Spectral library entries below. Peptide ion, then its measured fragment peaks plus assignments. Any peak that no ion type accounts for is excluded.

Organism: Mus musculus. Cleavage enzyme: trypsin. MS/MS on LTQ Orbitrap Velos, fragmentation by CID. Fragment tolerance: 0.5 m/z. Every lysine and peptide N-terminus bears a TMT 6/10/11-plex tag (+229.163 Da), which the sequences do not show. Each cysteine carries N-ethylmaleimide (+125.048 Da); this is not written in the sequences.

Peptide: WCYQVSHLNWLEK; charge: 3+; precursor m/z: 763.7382
376.3=0.22 y1
505.3=0.70 y2
506.2=0.16 y2 iso1
585.2=0.13 y7^2
618.4=0.66 y3
619.5=0.31 y3 iso1
628.6=0.12 y8^2
630.0=0.92 b7^2
686.6=0.85 b8^2
743.3=0.58 b9^2
804.5=0.51 y4
814.4=0.15 y11-H2O^2
823.3=0.16 y11^2
836.7=1.00 b10^2
893.4=0.66 b11^2
918.5=0.92 y5
919.5=0.47 y5 iso1
935.4=0.14 b4
1034.5=0.29 b5
1035.4=0.19 b5 iso1
1121.5=0.35 b6
Probability correct: 0.99

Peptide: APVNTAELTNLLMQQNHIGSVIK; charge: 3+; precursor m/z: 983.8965
376.2=0.19 y1
489.5=0.32 y2
611.4=0.15 b4
668.4=0.16 b11-H2O^2
677.5=0.63 b11^2
732.5=1.00 y5
733.5=0.52 y5 iso1
799.2=0.14 y12^2
845.6=0.32 y6
912.6=0.31 y14^2
1053.3=1.00 b17^2
1096.6=0.35 y8
1097.5=0.16 y8 iso1
1109.8=0.83 b18^2
1222.4=0.17 b21-H2O^2
1224.7=0.19 y9
1288.2=0.78 b22^2
1325.6=0.76 y22^2
1353.7=0.24 b11
1354.8=0.19 b11 iso1
1466.8=0.24 b12
1467.8=0.21 b12 iso1
1598.0=0.17 b13
Probability correct: 0.99

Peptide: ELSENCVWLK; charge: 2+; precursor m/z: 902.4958
359.3=0.74 b1
376.3=1.00 y1
489.4=0.61 y2
675.5=0.87 y3
688.3=0.55 b4
802.4=0.54 b5
1030.5=0.37 b6
1101.5=0.39 a7
1116.6=0.38 y6
1129.5=0.56 b7
1315.7=0.38 b8
1332.7=0.43 y8
Probability correct: 0.99